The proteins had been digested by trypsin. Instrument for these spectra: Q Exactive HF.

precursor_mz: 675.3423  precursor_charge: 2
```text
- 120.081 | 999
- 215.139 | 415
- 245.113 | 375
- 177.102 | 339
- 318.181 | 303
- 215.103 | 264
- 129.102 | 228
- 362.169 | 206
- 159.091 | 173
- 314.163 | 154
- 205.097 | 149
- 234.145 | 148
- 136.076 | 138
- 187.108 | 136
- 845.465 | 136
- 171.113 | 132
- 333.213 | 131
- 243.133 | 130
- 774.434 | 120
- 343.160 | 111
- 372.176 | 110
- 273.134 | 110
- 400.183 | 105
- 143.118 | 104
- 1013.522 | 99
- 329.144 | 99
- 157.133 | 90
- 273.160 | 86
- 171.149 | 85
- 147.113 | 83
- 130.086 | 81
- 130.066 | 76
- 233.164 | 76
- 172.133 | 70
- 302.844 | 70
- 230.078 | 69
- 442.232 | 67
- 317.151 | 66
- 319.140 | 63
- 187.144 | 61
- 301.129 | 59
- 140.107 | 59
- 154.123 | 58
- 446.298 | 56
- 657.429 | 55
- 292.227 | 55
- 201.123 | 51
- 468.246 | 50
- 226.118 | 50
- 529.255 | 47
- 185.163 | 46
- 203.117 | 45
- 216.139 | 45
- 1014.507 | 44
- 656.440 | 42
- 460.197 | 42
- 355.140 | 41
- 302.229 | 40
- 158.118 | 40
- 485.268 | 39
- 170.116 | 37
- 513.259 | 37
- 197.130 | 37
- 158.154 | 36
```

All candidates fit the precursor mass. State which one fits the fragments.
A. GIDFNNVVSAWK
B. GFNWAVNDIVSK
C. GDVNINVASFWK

B: GFNWAVNDIVSK.

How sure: 0.90
Matched peaks: 147.113 -> y1 | 234.145 -> y2 | 333.213 -> y3 | 446.298 -> y4 | 774.434 -> y7 | 845.465 -> y8 | 205.097 -> b2 | 319.140 -> b3 | 129.102 -> y1-H2O | 130.086 -> y1-NH3 | 301.129 -> b3-H2O | 177.102 -> a2 | 329.144 -> int VND | 343.160 -> int NDI | 400.183 -> int AVND | 442.232 -> int VNDI | 120.081 -> F immonium | 159.091 -> W immonium